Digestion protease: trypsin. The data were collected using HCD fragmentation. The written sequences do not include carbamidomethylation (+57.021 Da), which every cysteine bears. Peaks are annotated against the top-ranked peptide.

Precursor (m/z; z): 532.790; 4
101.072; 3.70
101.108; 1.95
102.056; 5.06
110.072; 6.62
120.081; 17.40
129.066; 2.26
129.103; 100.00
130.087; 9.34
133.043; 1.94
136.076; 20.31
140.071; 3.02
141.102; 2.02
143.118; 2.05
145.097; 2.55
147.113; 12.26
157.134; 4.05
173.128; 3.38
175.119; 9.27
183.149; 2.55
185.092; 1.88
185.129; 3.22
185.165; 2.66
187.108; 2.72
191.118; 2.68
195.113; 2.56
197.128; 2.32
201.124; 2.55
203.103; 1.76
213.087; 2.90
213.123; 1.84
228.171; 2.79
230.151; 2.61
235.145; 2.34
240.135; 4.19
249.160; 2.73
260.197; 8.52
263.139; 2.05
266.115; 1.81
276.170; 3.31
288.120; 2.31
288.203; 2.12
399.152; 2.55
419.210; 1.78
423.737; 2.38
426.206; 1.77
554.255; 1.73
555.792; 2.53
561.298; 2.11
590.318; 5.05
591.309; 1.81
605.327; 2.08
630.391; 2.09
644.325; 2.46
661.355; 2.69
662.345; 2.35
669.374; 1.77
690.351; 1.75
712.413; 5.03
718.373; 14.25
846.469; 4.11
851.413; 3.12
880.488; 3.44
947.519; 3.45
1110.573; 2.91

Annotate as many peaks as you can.
y1 +K 147.11, y2 +L 260.20, y6 590.32, y7 +A 661.36, y8 +G 718.37, y9 +K 846.47, y9^2+ 423.74, y10 +T 947.52, y11 +Y 1110.57, y11^2+ 555.79, y12^2+ +V 605.33, y13^2+ +K 669.37, b2 +VK 228.17, b6 644.33, b10^2+ 591.31, y1-18 129.10, y1-17 130.09, TAD internal 288.12, imm(K) 101.11, imm(E) 102.06, imm(F) 120.08, imm(Y) 136.08

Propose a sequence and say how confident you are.
- VKETADFKVYTKGAGSGELK (high, 99%)